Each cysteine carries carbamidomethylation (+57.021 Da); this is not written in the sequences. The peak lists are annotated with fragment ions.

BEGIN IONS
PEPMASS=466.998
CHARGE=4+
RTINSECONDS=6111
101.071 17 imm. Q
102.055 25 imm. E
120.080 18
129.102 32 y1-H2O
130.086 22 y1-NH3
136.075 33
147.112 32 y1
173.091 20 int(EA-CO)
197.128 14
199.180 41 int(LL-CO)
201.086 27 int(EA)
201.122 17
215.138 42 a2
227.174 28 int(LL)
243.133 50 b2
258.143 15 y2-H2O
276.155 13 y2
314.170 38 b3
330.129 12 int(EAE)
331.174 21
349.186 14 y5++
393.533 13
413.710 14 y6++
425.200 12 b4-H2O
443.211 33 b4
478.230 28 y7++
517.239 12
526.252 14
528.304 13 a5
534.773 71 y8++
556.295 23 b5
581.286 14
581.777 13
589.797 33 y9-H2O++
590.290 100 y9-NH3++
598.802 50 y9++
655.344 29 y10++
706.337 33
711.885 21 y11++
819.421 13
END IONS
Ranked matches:
- LEAELLQIEERHQEK - 0.99
Modified residues: none
Formula: C80H133N23O28
Theoretical neutral mass: 1863.9690 Da
Backbone bonds with an ion: 11 of 14
Species: Homo sapiens
Measured neutral mass: 1863.963 Da

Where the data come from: Sample species: Homo sapiens. Sample conditions: material: colorectal tissue, microdissected cells (FFPE); clinical group: adenoma. Digested with trypsin. Fragmented using HCD.